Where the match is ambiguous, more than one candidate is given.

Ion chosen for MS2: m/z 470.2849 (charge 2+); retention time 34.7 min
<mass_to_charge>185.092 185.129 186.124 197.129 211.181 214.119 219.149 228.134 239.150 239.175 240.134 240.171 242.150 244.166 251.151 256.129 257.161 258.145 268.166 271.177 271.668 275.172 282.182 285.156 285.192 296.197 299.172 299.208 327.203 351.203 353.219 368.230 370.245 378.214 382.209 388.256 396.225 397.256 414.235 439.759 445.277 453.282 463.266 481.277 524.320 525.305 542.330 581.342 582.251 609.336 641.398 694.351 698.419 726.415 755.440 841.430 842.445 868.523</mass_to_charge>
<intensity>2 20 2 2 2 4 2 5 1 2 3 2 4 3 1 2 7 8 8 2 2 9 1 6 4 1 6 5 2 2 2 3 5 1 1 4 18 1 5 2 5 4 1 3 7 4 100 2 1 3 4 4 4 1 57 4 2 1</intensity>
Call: ALGGVPGLQK, 99%
Mods: none | Calculated mass: 938.5549 Da | Bonds covered: 8 of 9 | Neutral mass: 938.555 Da | Order not fixed by the main ion series: Q9-K10
Annotated peaks:
b2	185.13
internal VP	197.13
internal GGV	214.12
internal LGG	228.13
b3	242.15
y2-H2O	257.16
y2-NH3	258.15
internal PGL	268.17
a4	271.18
y5++	271.67
y2	275.17
b4	299.17
internal LGGV	327.20
y3-H2O	370.25
y3	388.26
internal PGLQ	396.23
y4	445.28
y5-NH3	525.31
y5	542.33
y6	641.40
y7	698.42
y8	755.44
y9	868.52

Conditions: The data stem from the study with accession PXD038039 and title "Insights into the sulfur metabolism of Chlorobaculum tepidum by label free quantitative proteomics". The sample was obtained from Chlorobaculum tepidum TLS. Sample conditions: material: extracellular sulfur globules; time: 20 hours post incubation. Cleavage enzyme: trypsin. Peptide fragmentation: HCD.